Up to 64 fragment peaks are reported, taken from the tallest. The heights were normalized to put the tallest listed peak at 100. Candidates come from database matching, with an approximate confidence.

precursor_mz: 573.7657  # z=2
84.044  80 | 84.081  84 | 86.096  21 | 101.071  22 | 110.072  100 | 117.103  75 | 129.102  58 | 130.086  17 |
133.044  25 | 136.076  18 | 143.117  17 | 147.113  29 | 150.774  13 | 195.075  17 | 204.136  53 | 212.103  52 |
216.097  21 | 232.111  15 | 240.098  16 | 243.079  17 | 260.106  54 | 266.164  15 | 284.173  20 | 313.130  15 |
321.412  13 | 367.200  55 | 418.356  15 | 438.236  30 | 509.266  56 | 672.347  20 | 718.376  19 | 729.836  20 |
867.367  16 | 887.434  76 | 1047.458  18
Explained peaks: y1 +K at 147.113, y2 +G at 204.136, y3 +Y at 367.200, y4 +A at 438.236, y5 +A at 509.266, y6 +Y at 672.347, y8 +SQ at 887.434, y9 +C[Carbamidomethyl] at 1047.458, b2 +VC[Carbamidomethyl] at 260.106, y1-H2O at 129.102, y1-NH3 at 130.086, a2 at 232.111, imm(Q-NH3) at 84.044, imm(K-NH3) at 84.081, imm(Q) at 101.071, imm(C(cam)) at 133.044, imm(Y) at 136.076
Candidate: VC[Carbamidomethyl]SQYAAYGK, 99%
Formula: C50H75N13O16S
Theoretical neutral mass: 1145.5175 Da
Intensity explained: 60%
Backbone bonds with an ion: 8 of 9
Protein match: Vitamin D-binding protein (Gc, P21614)
Residues: 219-228
Taxon: Mus musculus

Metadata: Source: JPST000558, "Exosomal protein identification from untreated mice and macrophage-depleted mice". The sample comes from Mus musculus. Conditions of this sample: material: plasma-derived exosomes; treatment: macrophage depletion. Enzymatic digestion was performed using trypsin. Note that the instrument was Q Exactive.